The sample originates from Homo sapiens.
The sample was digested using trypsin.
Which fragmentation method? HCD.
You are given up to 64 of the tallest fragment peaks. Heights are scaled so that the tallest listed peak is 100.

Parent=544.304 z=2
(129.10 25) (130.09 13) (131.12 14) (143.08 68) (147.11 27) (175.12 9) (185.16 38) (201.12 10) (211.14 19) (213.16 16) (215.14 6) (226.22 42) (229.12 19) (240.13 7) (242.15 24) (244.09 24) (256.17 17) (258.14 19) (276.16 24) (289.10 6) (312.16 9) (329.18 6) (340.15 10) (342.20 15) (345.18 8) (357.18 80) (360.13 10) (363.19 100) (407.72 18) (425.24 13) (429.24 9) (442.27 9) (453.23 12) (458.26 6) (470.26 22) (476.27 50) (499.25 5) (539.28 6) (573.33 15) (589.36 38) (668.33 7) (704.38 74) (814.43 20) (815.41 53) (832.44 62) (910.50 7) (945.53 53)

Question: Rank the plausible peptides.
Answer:
1. (+43.01)-VLQDLLSEK | 99%

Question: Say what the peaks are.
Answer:
129.10  y1-H2O
130.09  y1-NH3
143.08  b1
147.11  y1
201.12  internal LS
229.12  internal DL
242.15  internal LQ
244.09  internal QD
256.17  b2
258.14  y2-H2O
276.16  y2
342.20  internal DLL
345.18  y3-H2O
357.18  internal LQD
363.19  y3
407.72  y7-H2O(2+)
429.24  internal DLLS
458.26  y4-H2O
470.26  internal LQDL
476.27  y4
499.25  b4
589.36  y5
704.38  y6
814.43  y7-H2O
815.41  y7-NH3
832.44  y7
945.53  y8

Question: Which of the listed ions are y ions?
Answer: y1, y2, y3, y4, y5, y6, y7 and y8.